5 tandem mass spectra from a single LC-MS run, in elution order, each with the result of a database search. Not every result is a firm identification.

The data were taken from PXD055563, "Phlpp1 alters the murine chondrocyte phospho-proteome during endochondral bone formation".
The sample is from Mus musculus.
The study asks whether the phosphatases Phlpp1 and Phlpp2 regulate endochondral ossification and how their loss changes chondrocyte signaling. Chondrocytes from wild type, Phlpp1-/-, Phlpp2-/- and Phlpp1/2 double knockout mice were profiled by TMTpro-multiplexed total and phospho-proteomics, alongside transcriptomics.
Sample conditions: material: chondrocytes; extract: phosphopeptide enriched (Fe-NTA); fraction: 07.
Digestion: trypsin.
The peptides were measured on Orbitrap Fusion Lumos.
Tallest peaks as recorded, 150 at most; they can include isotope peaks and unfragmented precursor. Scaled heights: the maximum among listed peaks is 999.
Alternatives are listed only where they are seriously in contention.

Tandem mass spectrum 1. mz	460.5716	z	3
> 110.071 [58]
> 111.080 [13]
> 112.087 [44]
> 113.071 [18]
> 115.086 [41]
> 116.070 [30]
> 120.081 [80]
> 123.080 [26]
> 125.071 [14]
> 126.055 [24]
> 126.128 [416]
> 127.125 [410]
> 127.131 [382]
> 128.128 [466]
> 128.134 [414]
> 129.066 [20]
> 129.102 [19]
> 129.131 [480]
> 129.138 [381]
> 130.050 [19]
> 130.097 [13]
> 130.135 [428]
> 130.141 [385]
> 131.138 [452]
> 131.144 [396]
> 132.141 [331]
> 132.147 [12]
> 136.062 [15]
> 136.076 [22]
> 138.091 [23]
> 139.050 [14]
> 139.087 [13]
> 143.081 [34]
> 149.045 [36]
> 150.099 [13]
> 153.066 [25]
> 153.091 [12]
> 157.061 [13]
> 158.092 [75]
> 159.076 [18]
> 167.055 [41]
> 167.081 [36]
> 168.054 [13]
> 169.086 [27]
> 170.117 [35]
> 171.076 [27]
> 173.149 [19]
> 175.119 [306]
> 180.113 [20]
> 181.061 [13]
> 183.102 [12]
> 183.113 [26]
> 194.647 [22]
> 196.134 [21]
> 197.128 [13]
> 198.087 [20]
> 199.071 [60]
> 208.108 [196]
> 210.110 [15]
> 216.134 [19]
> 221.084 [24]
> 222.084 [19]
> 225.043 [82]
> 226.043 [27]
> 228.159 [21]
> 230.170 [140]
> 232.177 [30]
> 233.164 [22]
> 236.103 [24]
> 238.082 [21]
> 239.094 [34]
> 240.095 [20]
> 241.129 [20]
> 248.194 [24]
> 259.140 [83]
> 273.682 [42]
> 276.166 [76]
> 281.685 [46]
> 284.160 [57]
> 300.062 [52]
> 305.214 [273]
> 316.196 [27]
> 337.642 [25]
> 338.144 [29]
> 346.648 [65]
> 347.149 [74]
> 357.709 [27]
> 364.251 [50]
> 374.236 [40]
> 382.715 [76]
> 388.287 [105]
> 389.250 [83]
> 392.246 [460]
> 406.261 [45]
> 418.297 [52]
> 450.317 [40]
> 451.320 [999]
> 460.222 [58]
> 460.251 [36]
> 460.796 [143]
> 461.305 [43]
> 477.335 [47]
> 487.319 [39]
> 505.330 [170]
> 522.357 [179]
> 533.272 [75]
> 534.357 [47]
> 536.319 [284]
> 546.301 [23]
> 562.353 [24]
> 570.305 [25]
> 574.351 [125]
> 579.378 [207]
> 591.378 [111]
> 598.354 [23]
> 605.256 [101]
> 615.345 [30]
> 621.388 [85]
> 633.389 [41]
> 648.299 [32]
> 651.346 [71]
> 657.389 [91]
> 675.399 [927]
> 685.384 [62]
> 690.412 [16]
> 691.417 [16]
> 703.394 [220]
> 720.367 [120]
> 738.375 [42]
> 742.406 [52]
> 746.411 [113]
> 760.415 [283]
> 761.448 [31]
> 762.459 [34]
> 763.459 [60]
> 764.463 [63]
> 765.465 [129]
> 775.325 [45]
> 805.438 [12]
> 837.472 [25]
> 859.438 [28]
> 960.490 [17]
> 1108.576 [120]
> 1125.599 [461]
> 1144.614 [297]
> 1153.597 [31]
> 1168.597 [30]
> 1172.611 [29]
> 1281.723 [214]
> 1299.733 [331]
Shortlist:
  [+304.2071]-TRS[+79.9663]DFLTR 0.90
Modifications: a TMTpro tag on the N-terminus and phosphorylation on S3
Mass error: -0.1 ppm
Neutral mass: 1378.693 Da
Peak annotations:
175.119 y1
276.166 y2
389.250 y3
536.319 y4
651.346 y5
406.261 b1
281.685 b2++
158.092 y1-NH3
259.140 y2-NH3
720.367 y6-H3PO4
316.196 b3-H3PO4++
746.411 b4-H3PO4
112.087 immonium R-NH3
120.081 immonium F
305.214 whole tag
126.128 reporter
127.125 reporter
127.131 reporter
128.128 reporter
128.134 reporter
129.131 reporter
129.138 reporter
130.135 reporter
130.141 reporter
131.138 reporter
131.144 reporter
132.141 reporter
132.147 reporter

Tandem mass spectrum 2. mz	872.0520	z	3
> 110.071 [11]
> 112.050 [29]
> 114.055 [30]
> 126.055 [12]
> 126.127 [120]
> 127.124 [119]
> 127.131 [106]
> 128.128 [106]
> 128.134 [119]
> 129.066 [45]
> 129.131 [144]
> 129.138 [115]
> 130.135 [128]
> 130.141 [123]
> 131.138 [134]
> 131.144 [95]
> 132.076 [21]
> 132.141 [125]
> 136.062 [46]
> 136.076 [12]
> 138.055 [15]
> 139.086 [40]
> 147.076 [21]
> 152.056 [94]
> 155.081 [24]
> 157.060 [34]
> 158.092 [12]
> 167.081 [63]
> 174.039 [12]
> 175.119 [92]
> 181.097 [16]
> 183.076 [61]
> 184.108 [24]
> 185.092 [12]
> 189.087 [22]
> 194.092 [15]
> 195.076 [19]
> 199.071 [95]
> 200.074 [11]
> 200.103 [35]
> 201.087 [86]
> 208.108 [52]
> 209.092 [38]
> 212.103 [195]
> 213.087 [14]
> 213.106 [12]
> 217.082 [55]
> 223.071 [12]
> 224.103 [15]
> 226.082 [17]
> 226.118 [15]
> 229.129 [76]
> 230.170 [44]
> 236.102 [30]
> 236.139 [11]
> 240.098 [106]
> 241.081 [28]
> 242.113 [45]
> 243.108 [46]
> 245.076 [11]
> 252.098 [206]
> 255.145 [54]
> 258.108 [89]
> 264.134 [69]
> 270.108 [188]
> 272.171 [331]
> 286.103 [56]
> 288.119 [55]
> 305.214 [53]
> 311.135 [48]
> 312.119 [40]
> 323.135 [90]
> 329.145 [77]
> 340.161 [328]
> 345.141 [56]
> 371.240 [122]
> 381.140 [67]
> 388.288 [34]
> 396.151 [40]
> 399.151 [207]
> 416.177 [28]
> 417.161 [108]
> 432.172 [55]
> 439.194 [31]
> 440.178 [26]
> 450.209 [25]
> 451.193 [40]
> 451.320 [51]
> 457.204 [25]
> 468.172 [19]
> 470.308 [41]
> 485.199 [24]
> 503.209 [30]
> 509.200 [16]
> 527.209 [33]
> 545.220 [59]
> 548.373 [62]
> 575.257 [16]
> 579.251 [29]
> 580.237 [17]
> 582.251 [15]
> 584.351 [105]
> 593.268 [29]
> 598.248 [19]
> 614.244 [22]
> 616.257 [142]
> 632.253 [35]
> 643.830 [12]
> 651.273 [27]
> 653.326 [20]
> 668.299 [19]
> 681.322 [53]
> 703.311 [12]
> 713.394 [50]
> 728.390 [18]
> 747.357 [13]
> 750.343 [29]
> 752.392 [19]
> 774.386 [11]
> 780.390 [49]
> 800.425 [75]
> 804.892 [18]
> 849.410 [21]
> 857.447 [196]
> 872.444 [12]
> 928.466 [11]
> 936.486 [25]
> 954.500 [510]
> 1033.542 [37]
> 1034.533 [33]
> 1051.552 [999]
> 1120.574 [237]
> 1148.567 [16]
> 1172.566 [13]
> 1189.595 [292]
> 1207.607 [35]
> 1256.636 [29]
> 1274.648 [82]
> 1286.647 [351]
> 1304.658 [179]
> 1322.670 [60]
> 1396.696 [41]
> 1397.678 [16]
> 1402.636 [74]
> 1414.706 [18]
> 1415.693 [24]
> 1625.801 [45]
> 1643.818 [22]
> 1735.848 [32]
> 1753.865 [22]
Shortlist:
  [+42.0106]-ASSEQAEQPNQPSS[+79.9663]PPGSENVVPR 0.98
Modifications: acetylation on the N-terminus and phosphorylation on S14
Mass error: -0.1 ppm
Organism: Mus musculus
Neutral mass: 2613.134 Da
Peak annotations:
175.119 y1
272.171 y2
371.240 y3
470.308 y4
584.351 y5
713.394 y6
800.425 y7
857.447 y8
954.500 y9
1051.552 y10
1402.636 y13
114.055 b1
201.087 b2
288.119 b3
417.161 b4
545.220 b5
616.257 b6
158.092 y1-NH3
255.145 y2-NH3
936.486 y9-H2O
1033.542 y10-H2O
1120.574 y11-H3PO4
1207.607 y12-H3PO4
1304.658 y13-H3PO4
1643.818 y16-H3PO4
183.076 b2-H2O
270.108 b3-H2O
399.151 b4-H2O
527.209 b5-H2O
598.248 b6-H2O
155.081 internal PG
167.081 internal PS-H2O
184.108 internal PN-CO
185.092 internal PS
189.087 internal SE-CO
199.071 internal SE-H2O
200.103 internal QA
212.103 internal PN
217.082 internal SE
224.103 internal PGS-H2O
226.118 internal QP
240.098 internal EQ-H2O
242.113 internal PGS
243.108 internal NQ
258.108 internal EQ
311.135 internal EQA-H2O
329.145 internal EQA
340.161 internal QPN
345.141 internal SEQ
416.177 internal SEQA
432.172 internal SSEQ
457.204 internal QAEQ
485.199 internal PGSEN
582.251 internal PPGSEN
126.127 reporter
127.124 reporter
127.131 reporter
128.128 reporter
128.134 reporter
129.131 reporter
129.138 reporter
130.135 reporter
130.141 reporter
131.138 reporter
131.144 reporter
132.141 reporter
200.074 internal SE-H2O isotope
213.106 internal PN isotope

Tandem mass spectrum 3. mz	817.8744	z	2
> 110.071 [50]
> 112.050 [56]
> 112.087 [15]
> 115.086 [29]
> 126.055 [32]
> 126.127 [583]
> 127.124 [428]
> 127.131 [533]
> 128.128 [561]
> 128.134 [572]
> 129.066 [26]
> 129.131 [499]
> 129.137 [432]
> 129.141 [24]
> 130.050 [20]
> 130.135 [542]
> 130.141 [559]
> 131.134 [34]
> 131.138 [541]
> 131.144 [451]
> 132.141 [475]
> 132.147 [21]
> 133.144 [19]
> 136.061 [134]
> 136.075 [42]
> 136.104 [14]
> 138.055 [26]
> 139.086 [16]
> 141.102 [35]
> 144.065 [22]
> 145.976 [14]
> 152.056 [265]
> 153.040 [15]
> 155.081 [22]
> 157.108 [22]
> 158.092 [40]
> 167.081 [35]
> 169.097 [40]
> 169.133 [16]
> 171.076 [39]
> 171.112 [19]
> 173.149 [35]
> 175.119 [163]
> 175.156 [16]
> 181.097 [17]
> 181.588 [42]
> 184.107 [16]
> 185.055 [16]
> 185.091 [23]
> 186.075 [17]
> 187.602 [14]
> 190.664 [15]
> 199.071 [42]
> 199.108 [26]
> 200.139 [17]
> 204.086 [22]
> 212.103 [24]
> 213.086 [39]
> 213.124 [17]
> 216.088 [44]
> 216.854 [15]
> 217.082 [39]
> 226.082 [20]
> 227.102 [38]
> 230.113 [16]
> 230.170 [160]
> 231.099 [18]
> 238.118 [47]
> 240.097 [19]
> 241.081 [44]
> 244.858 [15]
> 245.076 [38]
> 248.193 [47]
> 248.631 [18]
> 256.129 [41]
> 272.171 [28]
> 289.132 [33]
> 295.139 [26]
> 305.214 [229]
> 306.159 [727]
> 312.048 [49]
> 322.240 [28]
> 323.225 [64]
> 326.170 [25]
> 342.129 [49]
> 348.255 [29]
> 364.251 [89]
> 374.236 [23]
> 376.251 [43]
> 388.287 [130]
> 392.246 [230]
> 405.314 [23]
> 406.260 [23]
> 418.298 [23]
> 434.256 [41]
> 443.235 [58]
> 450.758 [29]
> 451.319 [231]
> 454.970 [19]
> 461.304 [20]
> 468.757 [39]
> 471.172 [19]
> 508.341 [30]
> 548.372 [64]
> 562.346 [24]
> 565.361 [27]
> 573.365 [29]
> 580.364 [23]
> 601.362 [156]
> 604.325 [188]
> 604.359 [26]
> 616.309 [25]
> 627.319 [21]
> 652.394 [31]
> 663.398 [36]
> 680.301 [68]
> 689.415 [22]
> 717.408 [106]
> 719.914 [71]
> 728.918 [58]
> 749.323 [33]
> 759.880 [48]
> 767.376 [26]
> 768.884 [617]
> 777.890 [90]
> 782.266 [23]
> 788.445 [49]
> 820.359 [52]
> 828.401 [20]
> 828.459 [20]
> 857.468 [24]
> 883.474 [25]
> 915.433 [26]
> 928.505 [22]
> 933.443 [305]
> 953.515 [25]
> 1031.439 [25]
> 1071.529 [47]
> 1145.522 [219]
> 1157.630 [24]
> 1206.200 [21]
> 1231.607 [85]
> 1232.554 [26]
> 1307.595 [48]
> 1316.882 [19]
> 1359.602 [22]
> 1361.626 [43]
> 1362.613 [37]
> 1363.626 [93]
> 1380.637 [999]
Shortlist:
  [+304.2071]-SPDIAS[+79.9663]ASTDMR 0.98
Modifications: a TMTpro tag on the N-terminus and phosphorylation on S6
Mass error: -0.1 ppm
Organism: Mus musculus
Neutral mass: 1633.734 Da
Peak annotations:
175.119 y1
306.159 y2
680.301 y6
392.246 b1
604.325 b3
717.408 b4
788.445 b5
157.108 y1-H2O
158.092 y1-NH3
289.132 y2-NH3
749.323 y7-H3PO4
820.359 y8-H3PO4
933.443 y9-H3PO4
1145.522 y11-H3PO4
857.468 b6-H3PO4
928.505 b7-H3PO4
1231.607 b10-H3PO4
364.251 a1
461.304 a2
689.415 a4
768.884 precursor-H3PO4++
326.170 internal PDI
112.087 immonium R-NH3
305.214 whole tag
126.127 reporter
127.124 reporter
127.131 reporter
128.128 reporter
128.134 reporter
129.131 reporter
129.137 reporter
129.141 reporter
130.135 reporter
130.141 reporter
131.134 reporter
131.138 reporter
131.144 reporter
132.141 reporter
132.147 reporter
133.144 reporter

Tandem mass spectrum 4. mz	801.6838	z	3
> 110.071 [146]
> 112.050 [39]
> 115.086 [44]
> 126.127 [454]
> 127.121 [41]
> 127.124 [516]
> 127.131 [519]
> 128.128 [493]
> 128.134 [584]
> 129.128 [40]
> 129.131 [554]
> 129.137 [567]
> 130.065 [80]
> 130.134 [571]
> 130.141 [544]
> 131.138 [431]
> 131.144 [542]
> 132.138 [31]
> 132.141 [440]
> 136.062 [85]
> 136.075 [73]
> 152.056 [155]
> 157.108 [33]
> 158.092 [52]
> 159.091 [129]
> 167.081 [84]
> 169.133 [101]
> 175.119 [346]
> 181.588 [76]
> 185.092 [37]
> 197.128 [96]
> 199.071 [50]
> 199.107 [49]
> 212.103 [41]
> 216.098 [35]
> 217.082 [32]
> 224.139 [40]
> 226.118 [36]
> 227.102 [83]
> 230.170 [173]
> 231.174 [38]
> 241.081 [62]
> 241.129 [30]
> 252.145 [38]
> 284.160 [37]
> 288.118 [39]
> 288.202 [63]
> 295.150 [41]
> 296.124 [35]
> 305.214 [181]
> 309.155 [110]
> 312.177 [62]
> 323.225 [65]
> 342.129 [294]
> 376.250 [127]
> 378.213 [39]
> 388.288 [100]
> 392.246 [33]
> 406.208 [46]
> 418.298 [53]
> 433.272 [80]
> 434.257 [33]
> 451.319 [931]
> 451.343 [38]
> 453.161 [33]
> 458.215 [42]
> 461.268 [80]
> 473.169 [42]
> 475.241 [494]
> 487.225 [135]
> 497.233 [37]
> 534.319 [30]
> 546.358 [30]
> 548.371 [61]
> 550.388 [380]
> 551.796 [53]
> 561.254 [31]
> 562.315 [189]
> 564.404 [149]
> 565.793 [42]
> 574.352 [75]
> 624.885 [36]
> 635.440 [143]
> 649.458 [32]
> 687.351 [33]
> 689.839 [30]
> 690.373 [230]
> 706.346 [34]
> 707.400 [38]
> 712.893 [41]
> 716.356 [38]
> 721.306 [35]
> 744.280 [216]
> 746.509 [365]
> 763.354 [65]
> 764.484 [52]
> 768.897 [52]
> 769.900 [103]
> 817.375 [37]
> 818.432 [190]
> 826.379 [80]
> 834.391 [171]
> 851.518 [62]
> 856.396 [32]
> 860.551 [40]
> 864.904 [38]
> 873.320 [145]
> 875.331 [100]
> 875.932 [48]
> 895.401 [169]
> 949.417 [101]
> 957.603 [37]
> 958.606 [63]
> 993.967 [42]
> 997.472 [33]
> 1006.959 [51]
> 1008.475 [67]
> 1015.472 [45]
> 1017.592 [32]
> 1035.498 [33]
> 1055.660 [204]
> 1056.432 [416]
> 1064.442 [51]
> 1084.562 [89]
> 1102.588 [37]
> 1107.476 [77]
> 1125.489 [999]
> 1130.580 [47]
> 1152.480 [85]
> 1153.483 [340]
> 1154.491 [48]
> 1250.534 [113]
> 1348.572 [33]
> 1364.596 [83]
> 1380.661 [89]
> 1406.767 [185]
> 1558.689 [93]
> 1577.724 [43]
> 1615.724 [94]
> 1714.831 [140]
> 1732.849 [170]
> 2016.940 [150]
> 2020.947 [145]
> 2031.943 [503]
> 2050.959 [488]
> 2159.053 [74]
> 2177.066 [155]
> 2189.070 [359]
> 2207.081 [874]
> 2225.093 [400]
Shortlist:
  [+304.2071]-SS[+79.9663]IS[+79.9663]SISGRDDLMDYHR 0.30
  [+304.2071]-SS[+79.9663]ISS[+79.9663]ISGRDDLMDYHR 0.20
  [+304.2071]-S[+79.9663]SIS[+79.9663]SISGRDDLMDYHR 0.15
  [+304.2071]-S[+79.9663]SISS[+79.9663]ISGRDDLMDYHR 0.10
Neutral mass: 2402.030 Da
Peak annotations (best match):
175.119 y1
312.177 y2
475.241 y3
721.306 y5
834.391 y6
949.417 y7
1064.442 y8
1364.596 y11
392.246 b1
157.108 y1-H2O
158.092 y1-NH3
295.150 y2-NH3
458.215 y3-NH3
461.268 b2-H3PO4
574.352 b3-H3PO4
110.071 immonium H
136.075 immonium Y
305.214 whole tag
126.127 reporter
127.121 reporter
127.124 reporter
127.131 reporter
128.128 reporter
128.134 reporter
129.128 reporter
129.131 reporter
129.137 reporter
130.134 reporter
130.141 reporter
131.138 reporter
131.144 reporter
132.138 reporter
132.141 reporter

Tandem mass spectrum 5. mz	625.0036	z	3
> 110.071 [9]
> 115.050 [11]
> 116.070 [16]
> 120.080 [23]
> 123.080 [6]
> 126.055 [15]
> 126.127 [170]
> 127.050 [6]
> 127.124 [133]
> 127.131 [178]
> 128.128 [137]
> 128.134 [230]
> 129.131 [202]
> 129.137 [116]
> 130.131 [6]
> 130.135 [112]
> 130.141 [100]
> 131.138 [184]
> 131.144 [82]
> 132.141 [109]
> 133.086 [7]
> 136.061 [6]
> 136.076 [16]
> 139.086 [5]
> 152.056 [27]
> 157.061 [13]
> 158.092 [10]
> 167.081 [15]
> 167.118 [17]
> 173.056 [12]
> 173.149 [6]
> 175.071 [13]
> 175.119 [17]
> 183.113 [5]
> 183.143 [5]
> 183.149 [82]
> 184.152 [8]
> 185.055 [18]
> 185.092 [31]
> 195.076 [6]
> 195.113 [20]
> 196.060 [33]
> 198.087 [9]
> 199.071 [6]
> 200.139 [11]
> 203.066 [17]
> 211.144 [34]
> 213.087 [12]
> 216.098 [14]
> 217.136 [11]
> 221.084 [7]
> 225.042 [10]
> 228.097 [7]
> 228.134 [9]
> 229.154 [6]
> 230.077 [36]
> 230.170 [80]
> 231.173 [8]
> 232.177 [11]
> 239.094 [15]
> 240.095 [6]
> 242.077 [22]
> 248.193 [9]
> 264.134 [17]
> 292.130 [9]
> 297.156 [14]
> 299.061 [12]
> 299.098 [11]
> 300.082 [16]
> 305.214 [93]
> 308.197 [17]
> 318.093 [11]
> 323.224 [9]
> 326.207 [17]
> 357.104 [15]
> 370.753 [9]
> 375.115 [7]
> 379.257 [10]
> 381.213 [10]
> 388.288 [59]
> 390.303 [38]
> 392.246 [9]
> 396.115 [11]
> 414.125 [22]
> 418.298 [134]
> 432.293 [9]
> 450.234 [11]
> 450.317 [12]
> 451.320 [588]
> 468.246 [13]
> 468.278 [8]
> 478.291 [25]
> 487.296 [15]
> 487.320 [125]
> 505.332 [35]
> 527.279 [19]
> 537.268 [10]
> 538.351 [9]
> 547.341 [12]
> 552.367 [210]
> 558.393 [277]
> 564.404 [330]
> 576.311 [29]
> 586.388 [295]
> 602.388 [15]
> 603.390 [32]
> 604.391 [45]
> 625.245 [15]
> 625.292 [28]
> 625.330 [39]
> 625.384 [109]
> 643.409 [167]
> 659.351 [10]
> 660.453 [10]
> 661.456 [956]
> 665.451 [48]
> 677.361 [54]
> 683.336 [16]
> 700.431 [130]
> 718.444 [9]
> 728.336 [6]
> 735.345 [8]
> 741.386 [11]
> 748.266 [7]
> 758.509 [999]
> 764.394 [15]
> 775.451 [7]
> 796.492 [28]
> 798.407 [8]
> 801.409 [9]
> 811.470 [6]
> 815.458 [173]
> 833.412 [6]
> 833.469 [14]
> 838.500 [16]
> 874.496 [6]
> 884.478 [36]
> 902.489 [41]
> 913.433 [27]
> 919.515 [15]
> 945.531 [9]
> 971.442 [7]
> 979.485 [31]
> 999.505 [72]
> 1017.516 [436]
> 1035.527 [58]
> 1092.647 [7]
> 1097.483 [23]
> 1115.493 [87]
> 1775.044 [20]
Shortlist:
  [+304.2071]-LS[+79.9663]VGGDSDPPLK[+304.2071] 0.99
Modifications: a TMTpro tag on the N-terminus, phosphorylation on S2 and a TMTpro tag on K12
Mass error: -0.1 ppm
Organism: Mus musculus
Neutral mass: 1871.989 Da
Peak annotations:
451.320 y1
564.404 y2
661.456 y3
758.509 y4
418.298 b1
741.386 b4
798.407 b5
913.433 b6
1115.493 b8
487.320 b2-H3PO4
586.388 b3-H3PO4
643.409 b4-H3PO4
700.431 b5-H3PO4
815.458 b6-H3PO4
902.489 b7-H3PO4
1017.516 b8-H3PO4
1097.483 b8-H2O
390.303 a1
115.050 internal GG
167.118 internal PP-CO
173.056 internal GD
175.071 internal DS-CO
183.149 internal PL-CO
185.055 internal DS-H2O
185.092 internal DP-CO
195.113 internal PP
203.066 internal DS
211.144 internal PL
213.087 internal DP
230.077 internal GGD
300.082 internal DSD-H2O
308.197 internal PPL
318.093 internal DSD
375.115 internal GDSD
305.214 whole tag
126.127 reporter
127.124 reporter
127.131 reporter
128.128 reporter
128.134 reporter
129.131 reporter
129.137 reporter
130.131 reporter
130.135 reporter
130.141 reporter
131.138 reporter
131.144 reporter
132.141 reporter
184.152 internal PL-CO isotope